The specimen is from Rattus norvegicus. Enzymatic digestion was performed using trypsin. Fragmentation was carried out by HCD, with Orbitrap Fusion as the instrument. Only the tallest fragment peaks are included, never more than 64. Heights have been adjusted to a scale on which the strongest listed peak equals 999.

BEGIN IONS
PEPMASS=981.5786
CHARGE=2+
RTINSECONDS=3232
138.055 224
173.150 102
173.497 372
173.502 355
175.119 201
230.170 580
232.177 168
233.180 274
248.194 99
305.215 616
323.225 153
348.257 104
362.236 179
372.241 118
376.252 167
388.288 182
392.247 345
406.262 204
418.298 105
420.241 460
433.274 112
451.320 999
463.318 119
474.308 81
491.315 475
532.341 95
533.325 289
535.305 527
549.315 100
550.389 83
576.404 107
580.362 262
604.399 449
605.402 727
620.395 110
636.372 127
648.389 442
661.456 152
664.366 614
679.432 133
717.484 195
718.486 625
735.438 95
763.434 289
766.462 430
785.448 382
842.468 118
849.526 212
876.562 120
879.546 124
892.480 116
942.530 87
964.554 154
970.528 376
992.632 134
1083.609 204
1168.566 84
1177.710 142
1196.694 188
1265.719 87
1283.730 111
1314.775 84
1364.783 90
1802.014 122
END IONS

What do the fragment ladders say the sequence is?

Charge 2+ and m/z 981.5786 put the neutral mass of the precursor at 1961.143 Da.

y series, C-terminal residue first, counted from water plus a proton (19.018):
y1 451.320: +432.302 = K(+304.21)
y2 580.362: +129.042 = E
y3 679.432: +99.070 = V
y4 766.462: +87.030 = S
y5 879.546: +113.084 = L/I
y6 992.632: +113.086 = L/I
y8 1177.710: +185.078 = perhaps A + N, or G + Q (order unknown)
y9 1314.775: +137.065 = H
From the last y ion up to MH+: 647.37 = residues left unassigned

b ladder as read from the N-terminus, with a proton (1.007) as the base:
b1 406.262: +405.255 = T with the terminal +304.21
b2 535.305: +129.043 = E
b3 648.389: +113.084 = L/I
b4 785.448: +137.059 = H
b5 842.468: +57.020 = G
b6 970.528: +128.060 = Q
b7 1083.609: +113.081 = L/I
b8 1196.694: +113.085 = L/I
b9 1283.730: +87.036 = S
Difference between MH+ less water and the last b ion: 660.41 = residues left unassigned

Sequence matched: (+304.21)-TELHGQLISVEK(+304.21) (theoretical mass 1961.144 Da). The ladders do not distinguish L from I.

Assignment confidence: 99%
Fragment ions: 305.22 = whole tag, 406.26 = b1, 451.32 = y1, 535.31 = b2, 580.36 = y2, 620.40 = a3, 648.39 = b3, 679.43 = y3, 766.46 = y4, 785.45 = b4, 842.47 = b5, 879.55 = y5, 942.53 = a6, 970.53 = b6, 992.63 = y6, 1083.61 = b7, 1177.71 = y8, 1196.69 = b8, 1265.72 = b9-H2O, 1283.73 = b9, 1314.78 = y9, 1364.78 = b10-H2O